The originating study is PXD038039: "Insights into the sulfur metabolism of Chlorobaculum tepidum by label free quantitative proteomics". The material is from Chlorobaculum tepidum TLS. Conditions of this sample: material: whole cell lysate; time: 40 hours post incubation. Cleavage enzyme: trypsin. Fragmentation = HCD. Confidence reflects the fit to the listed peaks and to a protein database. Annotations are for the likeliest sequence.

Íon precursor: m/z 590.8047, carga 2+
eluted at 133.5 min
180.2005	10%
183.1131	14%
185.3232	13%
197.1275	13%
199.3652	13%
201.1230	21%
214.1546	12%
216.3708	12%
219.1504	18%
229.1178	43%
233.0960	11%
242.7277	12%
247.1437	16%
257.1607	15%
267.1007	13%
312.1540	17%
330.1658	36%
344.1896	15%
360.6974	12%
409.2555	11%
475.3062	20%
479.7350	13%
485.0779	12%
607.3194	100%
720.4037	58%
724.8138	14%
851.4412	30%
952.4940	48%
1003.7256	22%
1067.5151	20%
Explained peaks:
| m/z | ion |
|---|---|
| 607.32 | y5 |
| 720.40 | y6 +L |
| 851.44 | y7 +M |
| 952.49 | y8 +T |
| 1067.52 | y9 +D |
| 229.12 | b2 +LD |
| 330.17 | b3 +T |
| 257.16 | y2-17 |
| 312.15 | b3-18 |
| 201.12 | a2 |
| 219.15 | internal FV-28 |
| 233.10 | internal TM |
| 247.14 | internal FV |
Peptide call: LDTMLGEFVR
Estimated confidence: 0.99
Precursor mass error: -0.8 ppm | Matched intensity: 65% | Bonds covered: 5 of 9 | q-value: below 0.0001 | Source protein: Calcineurin-like phosphoesterase domain-containing protein (CT1595, Q8KC31) | Taxon: Chlorobaculum tepidum | Order not fixed by the main ion series: G6-R10